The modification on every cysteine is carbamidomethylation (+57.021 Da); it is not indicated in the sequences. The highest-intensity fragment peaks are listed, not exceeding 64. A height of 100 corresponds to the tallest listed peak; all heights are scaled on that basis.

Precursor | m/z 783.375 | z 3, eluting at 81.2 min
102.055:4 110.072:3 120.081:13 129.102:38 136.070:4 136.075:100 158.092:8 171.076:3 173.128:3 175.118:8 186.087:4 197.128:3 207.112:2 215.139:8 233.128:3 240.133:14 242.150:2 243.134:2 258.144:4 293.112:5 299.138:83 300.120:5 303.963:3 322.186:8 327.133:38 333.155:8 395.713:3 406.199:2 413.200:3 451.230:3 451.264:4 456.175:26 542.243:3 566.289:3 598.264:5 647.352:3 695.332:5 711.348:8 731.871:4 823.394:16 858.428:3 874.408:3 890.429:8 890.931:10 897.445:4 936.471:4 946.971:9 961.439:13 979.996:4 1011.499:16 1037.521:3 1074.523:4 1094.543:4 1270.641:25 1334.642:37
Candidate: YYEISTEKPYLSYLM(ox)EFR
Confidence: 99%
Not ruled out: none in contention
Mods: oxidation on M15 | Calculated mass: 2347.1082 Da | Explained intensity: 78% | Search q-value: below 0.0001 | Source protein: Coronin-2B (Coro2b, Q8BH44) | Protein positions: 297-314 | Organism: Mus musculus
Fragment ions:
102.055  imm E
120.081  imm F
136.075  imm Y
158.092  y1-NH3
175.118  y1
215.139  internal EI-CO
240.133  internal EK-H2O
243.134  internal EI
258.144  internal EK
293.112  internal YE
299.138  a2
322.186  y2
327.133  b2
406.199  internal YEI
451.230  y3
456.175  b3
598.264  y4
647.352  y5-CH4SO
711.348  y5
731.871  y11 2+
858.428  y14-CH4SO 2+
874.408  y6
890.429  y14 2+
890.931  y14 2+ isotope
897.445  y7-CH4SO
946.971  y15 2+
961.439  y7
1011.499  y16 2+
1074.523  y8
1270.641  y10-CH4SO
1334.642  y10
Likely also present: NAFACFDEEATGTIQEDYLR [z=3] - b2 186.087, b3 333.155, y3 451.264, y4 566.289, y5 695.332, y6 823.394, y7 936.471, y8 1037.521, y9 1094.543

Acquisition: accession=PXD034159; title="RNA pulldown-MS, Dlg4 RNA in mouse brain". The sample under study is from Mus musculus. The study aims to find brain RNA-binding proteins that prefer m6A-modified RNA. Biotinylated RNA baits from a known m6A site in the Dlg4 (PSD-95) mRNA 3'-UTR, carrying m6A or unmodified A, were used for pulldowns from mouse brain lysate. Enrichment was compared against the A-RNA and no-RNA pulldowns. The sample: material: brain lysate; extract: RNA pulldown eluate (biotin elution). The digesting enzyme was trypsin. Instrument = Q Exactive HF.